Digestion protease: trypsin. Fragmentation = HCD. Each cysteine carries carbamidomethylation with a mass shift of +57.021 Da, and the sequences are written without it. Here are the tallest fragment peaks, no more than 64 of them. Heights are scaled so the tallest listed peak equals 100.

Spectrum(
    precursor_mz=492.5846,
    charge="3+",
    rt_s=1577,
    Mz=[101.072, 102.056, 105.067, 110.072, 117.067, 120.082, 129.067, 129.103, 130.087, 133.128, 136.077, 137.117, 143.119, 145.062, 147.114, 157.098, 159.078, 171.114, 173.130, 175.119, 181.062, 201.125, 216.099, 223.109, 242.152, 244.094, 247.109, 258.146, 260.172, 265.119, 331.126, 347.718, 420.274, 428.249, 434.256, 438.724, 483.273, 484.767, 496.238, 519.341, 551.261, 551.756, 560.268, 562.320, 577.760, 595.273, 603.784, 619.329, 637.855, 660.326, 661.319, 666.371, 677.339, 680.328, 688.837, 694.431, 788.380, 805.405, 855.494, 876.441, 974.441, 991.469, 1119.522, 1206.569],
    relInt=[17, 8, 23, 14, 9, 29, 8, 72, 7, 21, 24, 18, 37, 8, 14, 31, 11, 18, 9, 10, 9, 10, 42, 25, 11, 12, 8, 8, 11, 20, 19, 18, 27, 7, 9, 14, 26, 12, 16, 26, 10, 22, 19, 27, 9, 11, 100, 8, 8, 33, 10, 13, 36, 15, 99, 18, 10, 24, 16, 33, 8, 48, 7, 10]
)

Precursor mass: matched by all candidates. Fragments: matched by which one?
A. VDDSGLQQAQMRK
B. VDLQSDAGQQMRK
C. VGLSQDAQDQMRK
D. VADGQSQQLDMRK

It's C: VGLSQDAQDQMRK. The b and y ion matches total 4 for A, 4 for B, 16 for C and 4 for D.

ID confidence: 99%
Annotation: 603.78 -> y10(2+); 688.84 -> y12(2+); 129.10 -> a2; 991.47 -> y8; 216.10 -> SQ internal; 143.12 -> GL-CO internal; 677.34 -> y5; 660.33 -> y11(2+); 876.44 -> y7; 157.10 -> b2; 562.32 -> y4; 805.41 -> y6; 551.76 -> y9-NH3(2+); 560.27 -> y9(2+); 331.13 -> SQD internal; 171.11 -> GL internal; 101.07 -> immonium Q; 496.24 -> y8(2+); 680.33 -> y12-NH3(2+); 438.72 -> y7(2+); 147.11 -> y1; 244.09 -> QD internal; 595.27 -> y10-NH3(2+); 788.38 -> y6-NH3; 1206.57 -> y10; 201.13 -> LS internal; 551.26 -> y9-H2O(2+); 173.13 -> LS-CO internal; 434.26 -> y3; 258.15 -> GLS internal; 974.44 -> y8-NH3; 130.09 -> y1-NH3; 1119.52 -> y9